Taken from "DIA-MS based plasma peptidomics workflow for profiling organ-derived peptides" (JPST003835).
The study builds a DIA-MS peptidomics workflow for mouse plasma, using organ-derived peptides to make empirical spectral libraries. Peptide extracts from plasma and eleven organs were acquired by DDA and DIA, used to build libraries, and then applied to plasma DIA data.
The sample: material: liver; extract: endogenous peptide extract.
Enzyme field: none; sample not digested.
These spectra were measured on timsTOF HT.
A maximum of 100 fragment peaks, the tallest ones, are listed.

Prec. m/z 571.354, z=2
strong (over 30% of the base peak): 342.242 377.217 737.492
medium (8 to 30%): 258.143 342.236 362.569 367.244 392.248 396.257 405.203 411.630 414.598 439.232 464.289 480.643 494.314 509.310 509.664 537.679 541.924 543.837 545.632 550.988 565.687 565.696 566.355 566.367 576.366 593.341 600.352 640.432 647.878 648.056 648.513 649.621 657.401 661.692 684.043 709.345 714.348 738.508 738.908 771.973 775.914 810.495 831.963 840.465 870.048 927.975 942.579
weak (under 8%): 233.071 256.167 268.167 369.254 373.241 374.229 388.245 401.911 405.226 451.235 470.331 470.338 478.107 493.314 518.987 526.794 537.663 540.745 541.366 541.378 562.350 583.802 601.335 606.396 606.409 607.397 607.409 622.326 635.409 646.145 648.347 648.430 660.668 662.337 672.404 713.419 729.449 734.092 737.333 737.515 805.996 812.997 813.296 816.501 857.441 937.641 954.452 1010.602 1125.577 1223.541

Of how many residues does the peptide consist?
Its length is 11 residues.

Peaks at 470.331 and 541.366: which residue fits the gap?
They sit 71.035 apart, and that matches alanine (A) (residue mass 71.037).

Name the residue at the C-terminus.
The residue is leucine or isoleucine (L/I).

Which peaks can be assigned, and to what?
342.24  y3 +PLL
470.33  y4 +K
541.37  y5 +A
640.43  y6 +V
737.49  y7 +P
369.25  y7(2+)
258.14  b3 +SIG
601.34  b6 +FPV
1010.60  b10
562.35  precursor-H2O(2+)

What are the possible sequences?
SIGFPVAKPLL, probability 99%

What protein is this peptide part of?
Acyl-CoA dehydrogenase family member 11 (Acad11, Q80XL6), residues 94 to 104.

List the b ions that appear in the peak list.
b3, b6 and b10.